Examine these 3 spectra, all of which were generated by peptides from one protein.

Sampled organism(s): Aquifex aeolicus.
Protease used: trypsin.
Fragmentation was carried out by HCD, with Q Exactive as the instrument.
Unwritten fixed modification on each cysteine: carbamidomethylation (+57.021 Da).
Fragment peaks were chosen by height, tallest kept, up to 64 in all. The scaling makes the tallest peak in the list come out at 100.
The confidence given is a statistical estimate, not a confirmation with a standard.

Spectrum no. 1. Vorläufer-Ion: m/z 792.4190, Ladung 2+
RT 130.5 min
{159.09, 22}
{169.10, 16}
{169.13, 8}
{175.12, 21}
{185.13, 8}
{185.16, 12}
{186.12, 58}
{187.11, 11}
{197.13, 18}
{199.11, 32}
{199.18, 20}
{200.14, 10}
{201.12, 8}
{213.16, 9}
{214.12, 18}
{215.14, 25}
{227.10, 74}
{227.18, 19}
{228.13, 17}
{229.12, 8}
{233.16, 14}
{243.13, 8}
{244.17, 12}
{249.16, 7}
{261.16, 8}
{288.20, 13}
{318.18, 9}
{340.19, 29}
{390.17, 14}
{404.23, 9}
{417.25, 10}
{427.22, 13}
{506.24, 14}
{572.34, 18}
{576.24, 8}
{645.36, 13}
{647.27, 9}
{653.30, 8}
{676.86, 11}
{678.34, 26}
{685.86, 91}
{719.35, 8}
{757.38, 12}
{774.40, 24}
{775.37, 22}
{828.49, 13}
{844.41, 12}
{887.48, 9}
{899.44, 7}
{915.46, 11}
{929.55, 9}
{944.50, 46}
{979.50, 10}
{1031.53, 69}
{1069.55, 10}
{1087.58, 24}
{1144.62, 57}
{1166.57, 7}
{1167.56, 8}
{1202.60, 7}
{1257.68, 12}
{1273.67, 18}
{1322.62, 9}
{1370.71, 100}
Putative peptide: NVPELSGLELDELR
Confidence: secure, 99%
Next best: nothing close
Peak identities:
ion	m/z
int(VP-CO)	169.13
y1	175.12
a2	186.12
int(VP)	197.13
int(PE-CO)	199.11
int(LS)	201.12
b2	214.12
int(EL-CO)	215.14
int(PE)	227.10
int(LD)	229.12
int(EL)	243.13
y2	288.20
int(PEL)	340.19
y3	417.25
int(PELS)	427.22
y5	645.36
y12-H2O++	676.86
y12++	685.86
y6-NH3	757.38
y6	774.40
y7	887.48
y8	944.50
y9	1031.53
y10	1144.62
y11	1273.67
y12	1370.71

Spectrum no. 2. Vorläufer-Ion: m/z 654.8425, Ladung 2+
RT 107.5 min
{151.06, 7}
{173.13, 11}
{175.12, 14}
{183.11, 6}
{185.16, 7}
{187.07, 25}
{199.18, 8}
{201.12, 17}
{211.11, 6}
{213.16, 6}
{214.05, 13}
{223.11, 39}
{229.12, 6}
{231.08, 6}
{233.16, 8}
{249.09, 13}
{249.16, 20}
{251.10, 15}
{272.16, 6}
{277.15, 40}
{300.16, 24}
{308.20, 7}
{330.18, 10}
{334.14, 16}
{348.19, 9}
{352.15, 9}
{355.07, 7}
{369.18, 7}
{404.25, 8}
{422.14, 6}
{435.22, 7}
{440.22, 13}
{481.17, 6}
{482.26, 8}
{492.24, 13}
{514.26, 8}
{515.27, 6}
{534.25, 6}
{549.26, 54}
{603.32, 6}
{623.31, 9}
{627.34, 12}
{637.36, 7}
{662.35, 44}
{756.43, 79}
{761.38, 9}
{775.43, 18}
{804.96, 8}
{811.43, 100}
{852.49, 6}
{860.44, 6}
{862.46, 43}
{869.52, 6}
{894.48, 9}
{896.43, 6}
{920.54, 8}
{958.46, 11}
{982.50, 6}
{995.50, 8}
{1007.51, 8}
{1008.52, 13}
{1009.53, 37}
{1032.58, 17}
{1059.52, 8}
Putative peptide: GEIFSIIGGSGSGK
Confidence: secure, 99%
Next best: nothing close
Peak identities:
ion	m/z
b2	187.07
a3	272.16
b3	300.16
y4-H2O	330.18
y4	348.19
y5	435.22
y6	492.24
b5	534.25
y7	549.26
y8	662.35
y9	775.43
y10	862.46
y11	1009.53
Probably mixed in: SYTM[Oxidation]PFYSGIK (2+), giving b2 251.10, b3 352.15, y4 404.25, y7 811.43, y8 958.46, y9 1059.52

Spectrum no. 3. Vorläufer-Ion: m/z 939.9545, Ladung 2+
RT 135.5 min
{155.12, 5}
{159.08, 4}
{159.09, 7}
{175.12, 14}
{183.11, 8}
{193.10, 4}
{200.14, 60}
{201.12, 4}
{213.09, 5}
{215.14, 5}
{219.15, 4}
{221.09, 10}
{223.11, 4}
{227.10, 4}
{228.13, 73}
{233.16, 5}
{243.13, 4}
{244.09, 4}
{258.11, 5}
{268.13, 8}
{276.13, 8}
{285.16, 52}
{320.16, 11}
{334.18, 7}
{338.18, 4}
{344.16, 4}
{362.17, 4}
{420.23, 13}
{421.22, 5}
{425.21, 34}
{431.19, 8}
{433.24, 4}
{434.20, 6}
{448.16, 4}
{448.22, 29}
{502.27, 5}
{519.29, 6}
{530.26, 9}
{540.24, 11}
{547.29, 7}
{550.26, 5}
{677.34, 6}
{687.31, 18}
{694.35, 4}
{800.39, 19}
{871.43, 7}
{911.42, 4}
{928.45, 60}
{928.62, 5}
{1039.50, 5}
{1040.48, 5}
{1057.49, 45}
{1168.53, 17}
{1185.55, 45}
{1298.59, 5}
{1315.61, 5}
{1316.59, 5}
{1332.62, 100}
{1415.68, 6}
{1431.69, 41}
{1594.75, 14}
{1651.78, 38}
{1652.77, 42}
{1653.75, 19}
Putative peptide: NIGYVFQEGALFDSYR
Confidence: secure, 99%
Next best: nothing close
Peak identities:
ion	m/z
y1	175.12
int(GY-CO)	193.10
a2	200.14
int(GY)	221.09
b2	228.13
int(QE)	258.11
b3-NH3	268.13
int(FQ)	276.13
b3	285.16
int(GYV)	320.16
int(IGY)	334.18
y2	338.18
a4	420.23
y3	425.21
b4-NH3	431.19
int(IGYV)	433.24
b4	448.22
a5	519.29
b5-NH3	530.26
y4	540.24
b5	547.29
y5	687.31
b6	694.35
y6	800.39
y7	871.43
y8-NH3	911.42
y8	928.45
y9	1057.49
y10-NH3	1168.53
y10	1185.55
y11	1332.62
y12	1431.69
y13	1594.75
y14	1651.78

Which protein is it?
ABC transporter (abcT12, O67894).

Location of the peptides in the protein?
GEIFSIIGGSGSGK (30-43), NVPELSGLELDELR (67-80), NIGYVFQEGALFDSYR (82-97).

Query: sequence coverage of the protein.
44 of 253 residues (17%).